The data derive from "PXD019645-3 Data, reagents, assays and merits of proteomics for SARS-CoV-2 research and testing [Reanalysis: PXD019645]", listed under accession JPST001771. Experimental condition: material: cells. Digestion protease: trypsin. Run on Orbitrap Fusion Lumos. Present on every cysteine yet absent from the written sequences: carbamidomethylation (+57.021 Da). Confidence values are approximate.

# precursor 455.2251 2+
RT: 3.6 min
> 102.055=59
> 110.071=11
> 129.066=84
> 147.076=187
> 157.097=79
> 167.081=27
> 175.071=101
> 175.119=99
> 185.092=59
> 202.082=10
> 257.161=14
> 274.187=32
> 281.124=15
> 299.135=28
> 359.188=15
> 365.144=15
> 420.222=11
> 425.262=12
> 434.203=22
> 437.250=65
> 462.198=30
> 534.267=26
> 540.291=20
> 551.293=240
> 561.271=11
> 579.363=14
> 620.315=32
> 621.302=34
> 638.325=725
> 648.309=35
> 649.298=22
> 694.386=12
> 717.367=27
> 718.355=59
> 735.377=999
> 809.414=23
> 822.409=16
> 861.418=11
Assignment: SSPSNYVR (prob. 99%)
Calculated mass: 908.4352 Da
Precursor error: +0.5 ppm
Matched intensity: 90%
Bond coverage: 7 of 7
Precursor neutral mass: 908.436 Da
Residues whose order the peaks leave open: none
Peaks accounted for: a2 at 147.076 | internal SP-CO at 157.097 | internal SP-H2O at 167.081 | b2 at 175.071 | y1 at 175.119 | internal SP at 185.092 | internal SN at 202.082 | y2-NH3 at 257.161 | y2 at 274.187 | internal PSN-H2O at 281.124 | internal PSN at 299.135 | y6-H2O 2+ at 359.188 | internal SNY at 365.144 | y3-NH3 at 420.222 | y3 at 437.250 | internal PSNY at 462.198 | y4-NH3 at 534.267 | y4 at 551.293 | y5-H2O at 620.315 | y5-NH3 at 621.302 | y5 at 638.325 | y6-H2O at 717.367 | y6-NH3 at 718.355 | y6 at 735.377 | y7 at 822.409